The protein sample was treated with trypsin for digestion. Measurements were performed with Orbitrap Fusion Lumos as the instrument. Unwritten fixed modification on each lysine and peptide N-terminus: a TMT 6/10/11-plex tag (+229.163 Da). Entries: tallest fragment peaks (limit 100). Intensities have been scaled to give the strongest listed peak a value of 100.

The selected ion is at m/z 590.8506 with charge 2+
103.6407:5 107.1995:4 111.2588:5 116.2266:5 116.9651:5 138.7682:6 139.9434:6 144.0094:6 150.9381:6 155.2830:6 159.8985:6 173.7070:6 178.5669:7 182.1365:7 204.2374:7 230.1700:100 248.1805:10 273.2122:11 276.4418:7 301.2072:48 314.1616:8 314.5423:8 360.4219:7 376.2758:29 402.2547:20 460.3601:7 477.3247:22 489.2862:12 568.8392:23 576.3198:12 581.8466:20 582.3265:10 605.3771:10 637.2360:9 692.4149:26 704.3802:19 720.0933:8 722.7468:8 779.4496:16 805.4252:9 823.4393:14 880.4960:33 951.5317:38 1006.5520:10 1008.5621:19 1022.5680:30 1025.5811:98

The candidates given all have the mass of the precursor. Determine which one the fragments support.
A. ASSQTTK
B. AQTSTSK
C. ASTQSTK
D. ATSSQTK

Answer: D (ATSSQTK). b and y ions matched to peaks: 6 for A, 4 for B, 8 for C and 12 for D.

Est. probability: 99%
Assignments:
230.1700 → tag ion
273.2122 → a1
301.2072 → b1
376.2758 → y1
402.2547 → b2
477.3247 → y2
489.2862 → b3
576.3198 → b4
581.8466 → precursor-H2O²⁺
605.3771 → y3
692.4149 → y4
704.3802 → b5
779.4496 → y5
805.4252 → b6
880.4960 → y6